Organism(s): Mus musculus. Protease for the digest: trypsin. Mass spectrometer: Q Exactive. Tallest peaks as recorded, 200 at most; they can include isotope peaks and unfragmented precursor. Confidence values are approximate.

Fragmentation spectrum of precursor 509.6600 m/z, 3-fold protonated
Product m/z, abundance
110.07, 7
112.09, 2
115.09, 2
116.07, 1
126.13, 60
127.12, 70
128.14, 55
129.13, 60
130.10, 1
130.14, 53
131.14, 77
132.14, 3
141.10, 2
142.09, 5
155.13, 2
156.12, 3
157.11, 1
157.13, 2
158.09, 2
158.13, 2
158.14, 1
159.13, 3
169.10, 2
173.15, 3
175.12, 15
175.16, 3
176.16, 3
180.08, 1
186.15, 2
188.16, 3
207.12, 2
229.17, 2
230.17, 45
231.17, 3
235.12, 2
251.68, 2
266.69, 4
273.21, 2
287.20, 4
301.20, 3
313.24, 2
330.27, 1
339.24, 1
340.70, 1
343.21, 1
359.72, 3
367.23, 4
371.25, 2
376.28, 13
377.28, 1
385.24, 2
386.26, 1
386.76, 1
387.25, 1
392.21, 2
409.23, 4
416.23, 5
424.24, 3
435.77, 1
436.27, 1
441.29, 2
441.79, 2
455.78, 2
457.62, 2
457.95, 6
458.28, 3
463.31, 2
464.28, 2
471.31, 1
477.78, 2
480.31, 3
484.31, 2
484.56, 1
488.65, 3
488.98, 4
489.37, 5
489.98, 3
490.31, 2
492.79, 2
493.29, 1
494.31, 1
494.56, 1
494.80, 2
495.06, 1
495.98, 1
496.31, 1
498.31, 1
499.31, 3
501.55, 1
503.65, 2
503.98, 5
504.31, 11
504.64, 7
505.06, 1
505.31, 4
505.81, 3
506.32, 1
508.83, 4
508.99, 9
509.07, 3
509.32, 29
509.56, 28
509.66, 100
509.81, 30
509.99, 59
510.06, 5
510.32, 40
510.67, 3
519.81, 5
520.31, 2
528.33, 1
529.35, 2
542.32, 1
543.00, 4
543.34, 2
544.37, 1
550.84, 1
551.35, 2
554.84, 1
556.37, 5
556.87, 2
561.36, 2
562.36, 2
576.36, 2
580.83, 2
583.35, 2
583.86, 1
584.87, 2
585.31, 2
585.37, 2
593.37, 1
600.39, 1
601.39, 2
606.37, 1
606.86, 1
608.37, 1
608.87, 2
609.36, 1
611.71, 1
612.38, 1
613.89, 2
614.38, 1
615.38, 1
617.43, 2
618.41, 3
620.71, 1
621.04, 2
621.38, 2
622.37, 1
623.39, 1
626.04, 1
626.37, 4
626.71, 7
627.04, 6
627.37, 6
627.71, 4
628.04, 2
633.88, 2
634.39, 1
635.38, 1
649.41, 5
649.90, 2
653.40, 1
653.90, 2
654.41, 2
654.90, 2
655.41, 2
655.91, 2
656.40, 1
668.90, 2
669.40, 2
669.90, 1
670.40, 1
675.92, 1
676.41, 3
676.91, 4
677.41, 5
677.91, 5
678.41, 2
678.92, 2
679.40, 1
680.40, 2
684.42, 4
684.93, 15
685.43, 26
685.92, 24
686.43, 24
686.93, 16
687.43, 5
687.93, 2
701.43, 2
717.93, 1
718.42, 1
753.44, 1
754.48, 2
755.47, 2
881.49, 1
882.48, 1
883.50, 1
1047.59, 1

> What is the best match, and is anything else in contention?
[TMT6plex]-AN[Deamidated]K[TMT6plex]HQIK[TMT6plex]
Reliability: confident, 98%
Lower-ranked matches: none in contention

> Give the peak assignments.
immonium H = 110.07, reporter = 126.13, reporter = 127.12, reporter = 128.14, reporter = 129.13, reporter = 130.14, reporter = 131.14, reporter 13C = 132.14, intact tag = 230.17, intact tag 13C = 231.17, a1 = 273.21, y1 = 376.28, y1 13C = 377.28, b3 2+ = 387.25, b2 = 416.23, b4 2+ = 455.78, y2 = 489.37, parent-H2O 3+ = 503.65, parent-NH3 3+ = 503.98, parent 3+ = 509.66, parent 3+ 13C = 509.99, parent 3+ 13C2 = 510.32, b5 2+ = 519.81, b5 2+ 13C = 520.31, y5 2+ = 556.37, y5 2+ 13C = 556.87, b6 2+ = 576.36, y3-NH3 = 600.39, y6 2+ = 613.89, y3 = 617.43, y4 = 754.48, b3-H2O = 755.47

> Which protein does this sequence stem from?
Large ribosomal subunit protein uL23 (Rpl23a, P62751), residues 104 to 110.